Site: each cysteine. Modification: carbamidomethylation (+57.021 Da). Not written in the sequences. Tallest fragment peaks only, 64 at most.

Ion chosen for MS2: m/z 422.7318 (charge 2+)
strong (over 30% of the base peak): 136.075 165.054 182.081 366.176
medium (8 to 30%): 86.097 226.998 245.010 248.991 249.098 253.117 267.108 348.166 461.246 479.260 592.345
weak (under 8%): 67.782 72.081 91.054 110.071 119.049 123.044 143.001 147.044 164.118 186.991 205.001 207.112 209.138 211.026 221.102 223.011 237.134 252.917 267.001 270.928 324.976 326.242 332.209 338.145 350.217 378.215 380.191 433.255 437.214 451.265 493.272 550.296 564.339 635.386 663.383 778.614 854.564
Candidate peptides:
#1 EHVLLAY, probability 95%
PTMs: none; Calculated monoisotopic mass: 843.4491 Da; Share of listed intensity explained: 68%; Bond coverage: 5 of 6; Precursor neutral mass: 843.449 Da; Cleavage: one end was not made by the enzyme; Order not shown by the fragments: E1-H2
Marked peaks: y1 (182.081), y2 (253.117), b2 (267.108), b3 (366.176), b4 (479.260), b5 (592.345), b6 (663.383), b2-H2O (249.098), b3-H2O (348.166), b4-H2O (461.246), a4 (451.265), a6 (635.386), HV-CO internal (209.138), HV internal (237.134), VLL internal (326.242), HVL internal (350.217), Imm-V (72.081), Imm-L/I (86.097), Imm-H (110.071), Imm-Y (136.075)

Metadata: Sample organism: Paramecium tetraurelia. enzyme=trypsin. The data come from timsTOF Pro 2.